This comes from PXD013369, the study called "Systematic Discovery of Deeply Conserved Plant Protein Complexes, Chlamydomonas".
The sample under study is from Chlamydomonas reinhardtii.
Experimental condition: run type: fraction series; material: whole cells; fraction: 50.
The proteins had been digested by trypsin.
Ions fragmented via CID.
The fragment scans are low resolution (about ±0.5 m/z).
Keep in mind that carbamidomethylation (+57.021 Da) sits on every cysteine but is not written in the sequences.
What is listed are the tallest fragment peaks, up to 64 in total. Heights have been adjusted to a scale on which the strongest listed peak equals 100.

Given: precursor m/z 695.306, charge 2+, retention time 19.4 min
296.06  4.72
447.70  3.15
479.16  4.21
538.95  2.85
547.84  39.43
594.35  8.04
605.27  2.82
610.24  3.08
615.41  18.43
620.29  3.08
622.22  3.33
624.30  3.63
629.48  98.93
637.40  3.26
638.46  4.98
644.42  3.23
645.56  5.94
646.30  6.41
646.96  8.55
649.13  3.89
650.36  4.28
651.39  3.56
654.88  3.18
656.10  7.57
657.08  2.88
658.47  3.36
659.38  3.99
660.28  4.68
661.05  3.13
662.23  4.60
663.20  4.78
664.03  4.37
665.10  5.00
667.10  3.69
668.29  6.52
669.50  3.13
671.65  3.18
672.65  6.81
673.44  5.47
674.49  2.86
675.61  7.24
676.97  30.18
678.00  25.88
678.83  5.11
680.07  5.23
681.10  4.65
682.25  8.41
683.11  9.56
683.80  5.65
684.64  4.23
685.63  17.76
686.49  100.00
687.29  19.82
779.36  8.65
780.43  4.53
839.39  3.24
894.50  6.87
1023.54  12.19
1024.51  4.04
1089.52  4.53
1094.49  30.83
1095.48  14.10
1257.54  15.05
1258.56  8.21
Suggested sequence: YHLHEVDEAYN (confidence 99%)
Mods: none; Molecular formula: C62H84N16O21; Explained intensity: 54%; Backbone bonds with an ion: 7 of 10; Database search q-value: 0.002; Source protein: Fe-assimilating protein 1 (h43, Q9LD42); Position in protein: 136-146; Protein's organism: Chlamydomonas reinhardtii; Neutral mass: 1388.597 Da; Peptide ends: one end was not made by the enzyme; Residues the ladder does not order: Y1-H2, L3-H4, E5-V6
Marked peaks:
* 296.06 = y2
* 839.39 = y7
* 1089.52 = y9
* 779.36 = b6
* 894.50 = b7
* 1023.54 = b8
* 1094.49 = b9
* 547.84 = b9 2+
* 1257.54 = b10
* 629.48 = b10 2+
* 479.16 = y4-NH3
* 662.23 = b5-H2O
* 686.49 = p-H2O 2+
* 780.43 = b6 isotope
* 1024.51 = b8 isotope
* 1095.48 = b9 isotope
* 1258.56 = b10 isotope